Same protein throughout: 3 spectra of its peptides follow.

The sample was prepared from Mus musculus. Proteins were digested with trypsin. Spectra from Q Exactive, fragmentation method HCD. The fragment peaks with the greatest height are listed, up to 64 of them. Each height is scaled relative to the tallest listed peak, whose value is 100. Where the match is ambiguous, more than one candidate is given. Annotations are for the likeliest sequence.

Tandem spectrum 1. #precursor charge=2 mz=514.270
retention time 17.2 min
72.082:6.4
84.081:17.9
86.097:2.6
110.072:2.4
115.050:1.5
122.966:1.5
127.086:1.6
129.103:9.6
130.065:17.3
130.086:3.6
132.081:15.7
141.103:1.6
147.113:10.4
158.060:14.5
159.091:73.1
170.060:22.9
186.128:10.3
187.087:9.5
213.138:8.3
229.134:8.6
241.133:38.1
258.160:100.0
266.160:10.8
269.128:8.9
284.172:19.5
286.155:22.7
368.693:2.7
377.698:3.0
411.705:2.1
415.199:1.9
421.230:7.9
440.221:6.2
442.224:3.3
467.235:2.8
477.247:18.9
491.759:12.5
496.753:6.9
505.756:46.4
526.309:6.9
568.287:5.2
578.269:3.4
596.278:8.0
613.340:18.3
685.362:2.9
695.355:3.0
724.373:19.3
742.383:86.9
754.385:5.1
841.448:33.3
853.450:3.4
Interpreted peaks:
147.11 → y1
284.17 → y2
526.31 → y3
613.34 → y4
742.38 → y5
841.45 → y6
421.23 → y6^2
286.16 → b2
415.20 → b3
129.10 → y1-H2O
130.09 → y1-NH3
266.16 → y2-H2O
724.37 → y5-H2O
258.16 → a2
505.76 → precursor-NH3^2
467.24 → int. SK(gg)H
596.28 → int. ESK(gg)H
72.08 → V immonium
84.08 → K-NH3 immonium
110.07 → H immonium
159.09 → W immonium
Match: WVESK(gg)HK [0.99]

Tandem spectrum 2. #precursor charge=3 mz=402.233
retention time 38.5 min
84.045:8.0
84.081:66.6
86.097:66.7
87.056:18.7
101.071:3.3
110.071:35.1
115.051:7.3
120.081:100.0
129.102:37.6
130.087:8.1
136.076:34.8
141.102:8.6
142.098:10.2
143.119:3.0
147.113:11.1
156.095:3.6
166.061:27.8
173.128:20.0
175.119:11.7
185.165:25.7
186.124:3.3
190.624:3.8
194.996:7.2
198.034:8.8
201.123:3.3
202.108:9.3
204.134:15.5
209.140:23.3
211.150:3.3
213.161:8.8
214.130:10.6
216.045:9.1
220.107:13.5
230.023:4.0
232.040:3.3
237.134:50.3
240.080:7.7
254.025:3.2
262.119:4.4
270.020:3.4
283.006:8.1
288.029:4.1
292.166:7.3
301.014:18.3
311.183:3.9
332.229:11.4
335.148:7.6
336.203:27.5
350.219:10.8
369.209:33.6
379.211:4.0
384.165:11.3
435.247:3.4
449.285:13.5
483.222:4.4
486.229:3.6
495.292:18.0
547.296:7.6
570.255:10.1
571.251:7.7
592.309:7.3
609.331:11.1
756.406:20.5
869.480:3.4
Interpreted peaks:
147.11 → y1
204.13 → y2
332.23 → y3
495.29 → y4
609.33 → y5
756.41 → y6
869.48 → y7
435.25 → y7^2
369.21 → y9^3
237.13 → b2
336.20 → b3
449.29 → b4
129.10 → y1-H2O
130.09 → y1-NH3
186.12 → y2-H2O
592.31 → y5-NH3
209.14 → a2
185.17 → int. VI-CO
213.16 → int. VI
262.12 → int. FN
292.17 → int. YK
350.22 → int. HVI
84.08 → K-NH3 immonium
86.10 → L/I immonium
87.06 → N immonium
110.07 → H immonium
120.08 → F immonium
136.08 → Y immonium
Match: VHVIFNYKGK [0.99]

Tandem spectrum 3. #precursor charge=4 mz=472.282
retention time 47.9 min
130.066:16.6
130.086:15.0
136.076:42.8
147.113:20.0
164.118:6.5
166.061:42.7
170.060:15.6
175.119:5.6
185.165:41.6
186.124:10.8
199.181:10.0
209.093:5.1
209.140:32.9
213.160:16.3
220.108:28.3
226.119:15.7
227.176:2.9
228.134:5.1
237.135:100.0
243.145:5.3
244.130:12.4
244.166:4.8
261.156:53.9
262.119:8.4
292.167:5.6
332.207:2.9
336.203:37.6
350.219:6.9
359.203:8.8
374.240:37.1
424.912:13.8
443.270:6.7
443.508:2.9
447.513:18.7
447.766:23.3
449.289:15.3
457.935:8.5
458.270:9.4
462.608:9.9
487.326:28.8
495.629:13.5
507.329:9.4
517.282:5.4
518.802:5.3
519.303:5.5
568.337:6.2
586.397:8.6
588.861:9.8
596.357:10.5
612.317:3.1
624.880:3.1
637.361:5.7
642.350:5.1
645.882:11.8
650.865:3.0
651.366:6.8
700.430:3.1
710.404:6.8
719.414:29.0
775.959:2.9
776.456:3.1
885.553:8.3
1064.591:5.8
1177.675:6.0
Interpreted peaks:
147.11 → y1
261.16 → y2
374.24 → y3
487.33 → y4
244.17 → y4^2
586.40 → y5
700.43 → y6
885.55 → y8
507.33 → y9^2
588.86 → y10^2
645.88 → y11^2
719.41 → y12^2
775.96 → y13^2
447.51 → y15^4
237.14 → b2
336.20 → b3
449.29 → b4
596.36 → b5
710.40 → b6
650.87 → b11^2
130.09 → y1-NH3
243.15 → y2-H2O
244.13 → y2-NH3
637.36 → y11-NH3^2
642.35 → b11-NH3^2
209.14 → a2
185.17 → int. VI-CO
186.12 → int. KG
199.18 → int. LI-CO
213.16 → int. VI
227.18 → int. LI
228.13 → int. IN
262.12 → int. FN
292.17 → int. YK
350.22 → int. HVI
136.08 → Y immonium
447.77 → y15^4+i
776.46 → y13^2+i
Match: VHVIFNYKGKNVLINK [0.99]

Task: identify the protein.
Calreticulin (Calr, P14211).

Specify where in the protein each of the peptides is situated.
WVESKHK (37-43), VHVIFNYKGK (144-153), VHVIFNYKGKNVLINK (144-159).

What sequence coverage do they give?
They cover 23 of 416 residues (6%).